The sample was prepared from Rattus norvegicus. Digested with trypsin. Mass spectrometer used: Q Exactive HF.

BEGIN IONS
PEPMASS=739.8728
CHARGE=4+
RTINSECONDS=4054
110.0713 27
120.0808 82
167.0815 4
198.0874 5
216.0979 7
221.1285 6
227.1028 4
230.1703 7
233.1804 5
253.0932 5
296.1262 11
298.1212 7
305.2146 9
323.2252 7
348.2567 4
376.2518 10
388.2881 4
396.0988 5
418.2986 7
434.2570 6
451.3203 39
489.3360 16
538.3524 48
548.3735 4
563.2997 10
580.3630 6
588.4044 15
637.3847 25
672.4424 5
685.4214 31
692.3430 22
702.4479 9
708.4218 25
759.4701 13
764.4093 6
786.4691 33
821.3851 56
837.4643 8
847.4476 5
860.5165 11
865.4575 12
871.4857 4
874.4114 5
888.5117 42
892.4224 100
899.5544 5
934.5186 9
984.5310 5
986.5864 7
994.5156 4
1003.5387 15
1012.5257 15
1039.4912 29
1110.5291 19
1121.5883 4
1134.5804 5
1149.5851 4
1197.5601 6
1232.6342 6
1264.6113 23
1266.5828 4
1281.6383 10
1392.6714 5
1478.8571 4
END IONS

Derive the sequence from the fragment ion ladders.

A neutral mass of 2955.462 Da follows from the precursor at m/z 739.8728 with charge 4+.

The y ions, taken from the C-terminus, build up from water plus a proton (19.018):
y1 451.3203: +432.3025 = K(+304.21)
y2 538.3524: +87.0321 = S
y3 685.4214: +147.0690 = F
y4 786.4691: +101.0477 = T
y5 899.5544: +113.0853 = L/I
y6 986.5864: +87.0320 = S
Step from the final y ion to the whole peptide (MH+): 1969.88 = a stretch of undetermined residues

Starting from a proton (1.007), the b series reads from the N-terminus:
b1 434.2570: +433.2497 = E with the terminal +304.21
b2 563.2997: +129.0427 = E
b3 692.3430: +129.0433 = E
b4 821.3851: +129.0421 = E
b5 892.4224: +71.0373 = A
b6 1039.4912: +147.0688 = F
b7 1110.5291: +71.0379 = A
b8 1197.5601: +87.0310 = S

The complement of y 986.5864 lies 773.33 from b 1197.5601: a stretch of undetermined residues

Partial sequence: [+304.2071]-EEEEAFAS[gap 773.33]SLTFSK[+304.2071]. L stands for leucine or isoleucine, which have the same mass.

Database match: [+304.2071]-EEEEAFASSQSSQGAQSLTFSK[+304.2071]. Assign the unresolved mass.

Gap 773.33 -> SQSSQGAQ (773.330)
The peptide's calculated mass is 2955.459 Da.

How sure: very strong
Matched peaks: 451.32 -> y1 | 538.35 -> y2 | 685.42 -> y3 | 786.47 -> y4 | 899.55 -> y5 | 986.59 -> y6 | 434.26 -> b1 | 563.30 -> b2 | 692.34 -> b3 | 821.39 -> b4 | 892.42 -> b5 | 1039.49 -> b6 | 1110.53 -> b7 | 1197.56 -> b8 | 764.41 -> y12-NH3²⁺ | 874.41 -> b5-H2O | 1266.58 -> b9-H2O | 198.09 -> SQ-H2O internal | 216.10 -> SQ internal | 120.08 -> F immonium | 305.21 -> cleaved tag